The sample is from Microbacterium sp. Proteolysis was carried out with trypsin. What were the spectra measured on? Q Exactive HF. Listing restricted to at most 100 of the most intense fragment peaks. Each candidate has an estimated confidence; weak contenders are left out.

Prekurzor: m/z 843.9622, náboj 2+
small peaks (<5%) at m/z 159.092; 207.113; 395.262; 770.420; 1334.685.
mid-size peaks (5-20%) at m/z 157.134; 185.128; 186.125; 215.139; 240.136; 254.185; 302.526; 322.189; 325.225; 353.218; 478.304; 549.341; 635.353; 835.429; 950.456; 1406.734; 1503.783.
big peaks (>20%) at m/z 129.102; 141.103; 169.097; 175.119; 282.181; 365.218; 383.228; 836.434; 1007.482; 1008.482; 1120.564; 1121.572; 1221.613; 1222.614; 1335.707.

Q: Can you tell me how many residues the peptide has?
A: 16 residues long.

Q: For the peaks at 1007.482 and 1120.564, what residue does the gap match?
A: That is a gap of 113.082, so it matches leucine or isoleucine (L/I) (residue mass 113.084).

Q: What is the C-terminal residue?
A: Residue: arginine (R).

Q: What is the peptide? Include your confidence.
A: IAPALTIGDAELAEFR, 90%

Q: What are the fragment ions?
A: y9 (1007.48), b3 (282.18), y11 (1221.61), y10 (1120.56), y1 (175.12), internal PALT (383.23), y2 (322.19), y7 (835.43), a2 (157.13), y8 (950.46), b2 (185.13), b4 (353.22), internal APA (240.14), b6-H2O (549.34), a4 (325.23), a3 (254.19), y5 (635.35), y12 (1334.69)

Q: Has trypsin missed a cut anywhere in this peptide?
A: None.

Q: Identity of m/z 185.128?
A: The m/z 185.128 peak is b2, meaning the first 2 residues (IA), charge 1+.

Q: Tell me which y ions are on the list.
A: y1, y2, y5, y7, y8, y9, y10, y11 and y12.